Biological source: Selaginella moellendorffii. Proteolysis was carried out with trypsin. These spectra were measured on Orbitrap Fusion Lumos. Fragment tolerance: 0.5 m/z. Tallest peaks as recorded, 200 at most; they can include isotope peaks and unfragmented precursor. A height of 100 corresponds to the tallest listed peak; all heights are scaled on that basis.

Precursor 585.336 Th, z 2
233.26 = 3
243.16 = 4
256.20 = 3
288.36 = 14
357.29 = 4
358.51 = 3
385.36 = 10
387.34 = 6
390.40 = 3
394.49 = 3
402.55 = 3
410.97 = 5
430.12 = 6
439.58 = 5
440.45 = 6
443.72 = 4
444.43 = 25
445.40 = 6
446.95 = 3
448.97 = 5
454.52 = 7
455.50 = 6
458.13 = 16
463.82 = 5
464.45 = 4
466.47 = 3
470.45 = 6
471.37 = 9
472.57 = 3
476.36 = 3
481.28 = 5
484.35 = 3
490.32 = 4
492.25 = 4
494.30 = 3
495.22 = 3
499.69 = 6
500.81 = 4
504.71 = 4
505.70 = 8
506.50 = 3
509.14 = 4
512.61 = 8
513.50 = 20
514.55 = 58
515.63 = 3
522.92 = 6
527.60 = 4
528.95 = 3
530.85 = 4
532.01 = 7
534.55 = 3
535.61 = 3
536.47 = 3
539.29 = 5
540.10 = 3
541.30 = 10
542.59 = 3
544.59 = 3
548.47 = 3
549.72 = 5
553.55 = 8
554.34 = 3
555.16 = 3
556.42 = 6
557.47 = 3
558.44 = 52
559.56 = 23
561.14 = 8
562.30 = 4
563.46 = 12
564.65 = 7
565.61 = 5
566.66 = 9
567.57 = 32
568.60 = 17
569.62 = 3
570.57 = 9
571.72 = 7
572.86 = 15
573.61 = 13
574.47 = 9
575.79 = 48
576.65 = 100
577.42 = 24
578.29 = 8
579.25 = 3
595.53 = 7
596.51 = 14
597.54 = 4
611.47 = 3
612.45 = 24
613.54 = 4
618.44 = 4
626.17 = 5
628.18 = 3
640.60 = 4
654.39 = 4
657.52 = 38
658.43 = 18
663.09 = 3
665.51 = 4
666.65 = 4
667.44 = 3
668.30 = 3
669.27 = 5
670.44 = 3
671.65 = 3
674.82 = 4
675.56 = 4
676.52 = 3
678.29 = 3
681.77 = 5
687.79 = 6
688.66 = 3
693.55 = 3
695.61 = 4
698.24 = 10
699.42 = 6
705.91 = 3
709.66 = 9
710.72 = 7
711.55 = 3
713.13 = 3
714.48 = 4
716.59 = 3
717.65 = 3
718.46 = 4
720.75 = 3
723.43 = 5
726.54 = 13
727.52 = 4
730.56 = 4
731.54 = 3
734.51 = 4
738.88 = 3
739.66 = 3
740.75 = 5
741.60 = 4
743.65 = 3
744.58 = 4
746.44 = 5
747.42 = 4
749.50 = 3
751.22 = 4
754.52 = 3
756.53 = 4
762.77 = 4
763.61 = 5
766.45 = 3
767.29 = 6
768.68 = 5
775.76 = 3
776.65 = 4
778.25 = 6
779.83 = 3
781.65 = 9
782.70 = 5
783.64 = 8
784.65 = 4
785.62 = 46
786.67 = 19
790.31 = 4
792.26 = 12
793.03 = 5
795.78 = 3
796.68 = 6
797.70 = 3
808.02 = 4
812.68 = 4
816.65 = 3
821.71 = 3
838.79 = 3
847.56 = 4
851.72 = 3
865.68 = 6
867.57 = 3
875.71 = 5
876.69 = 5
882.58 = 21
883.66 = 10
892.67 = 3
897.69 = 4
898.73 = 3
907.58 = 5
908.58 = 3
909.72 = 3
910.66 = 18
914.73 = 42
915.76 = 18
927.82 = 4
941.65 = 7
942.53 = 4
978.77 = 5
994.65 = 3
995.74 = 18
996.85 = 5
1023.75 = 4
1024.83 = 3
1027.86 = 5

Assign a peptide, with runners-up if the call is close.
#1 AAIEQVNGVLR (prob. 99%)

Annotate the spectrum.
288.36 is y2; 444.43 is y4; 558.44 is y5; 657.52 is y6; 785.62 is y7; 914.73 is y8; 458.13 is y8(2+); 514.55 is y9(2+); 385.36 is b4; 513.50 is b5; 612.45 is b6; 726.54 is b7; 882.58 is b9; 995.74 is b10; 576.65 is p-18(2+); 445.40 is y4 M+1; 559.56 is y5 M+1; 613.54 is b6 M+1; 658.43 is y6 M+1; 727.52 is b7 M+1; 786.67 is y7 M+1; 883.66 is b9 M+1; 915.76 is y8 M+1; 996.85 is b10 M+1

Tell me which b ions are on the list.
b4, b5, b6, b7, b9 and b10.

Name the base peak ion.
Identity of m/z 576.65: p-18(2+) - the whole peptide after loss of water.

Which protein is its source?
MICOS complex subunit MIC60 (SELMODRAFT_432305, D8TFL1), residues 375 to 385.

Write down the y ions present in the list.
y2, y4, y5, y6, y7, y8 and y9.